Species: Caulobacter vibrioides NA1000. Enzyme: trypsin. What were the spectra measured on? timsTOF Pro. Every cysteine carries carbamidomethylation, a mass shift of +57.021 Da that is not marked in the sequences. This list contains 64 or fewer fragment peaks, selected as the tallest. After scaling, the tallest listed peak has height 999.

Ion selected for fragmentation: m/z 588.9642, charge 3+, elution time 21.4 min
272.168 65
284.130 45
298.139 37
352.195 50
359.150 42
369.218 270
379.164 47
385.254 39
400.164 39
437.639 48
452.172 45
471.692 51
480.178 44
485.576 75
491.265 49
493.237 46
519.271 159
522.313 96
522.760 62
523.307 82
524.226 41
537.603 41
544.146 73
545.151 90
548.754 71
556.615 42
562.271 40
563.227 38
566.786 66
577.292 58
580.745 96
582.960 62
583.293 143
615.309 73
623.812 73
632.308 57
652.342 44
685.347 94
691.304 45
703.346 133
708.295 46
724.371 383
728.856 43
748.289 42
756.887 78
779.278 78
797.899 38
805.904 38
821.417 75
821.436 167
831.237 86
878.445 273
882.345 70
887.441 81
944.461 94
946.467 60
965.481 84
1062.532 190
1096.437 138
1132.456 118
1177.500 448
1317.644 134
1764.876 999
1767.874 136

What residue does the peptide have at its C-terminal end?
Arginine, written R.

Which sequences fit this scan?
1. GPVGHAPSPSGPSDHLPR (prob. 99%)

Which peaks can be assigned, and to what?
  1764.88 parent
  724.37 y6
  878.45 y8
  1062.53 y10
  519.27 b6
  583.29 parent-NH3³⁺
  1317.64 y13
  703.35 b8
  522.31 y4
  685.35 b8-H2O
  944.46 b11
  965.48 y9
  887.44 b10
  821.42 y7
  615.31 y12-NH3²⁺
  623.81 y12²⁺
  272.17 y2
  582.96 parent-H2O³⁺
  522.76 y10-H2O²⁺
  537.60 y16³⁺
  385.25 y3
  805.90 y16²⁺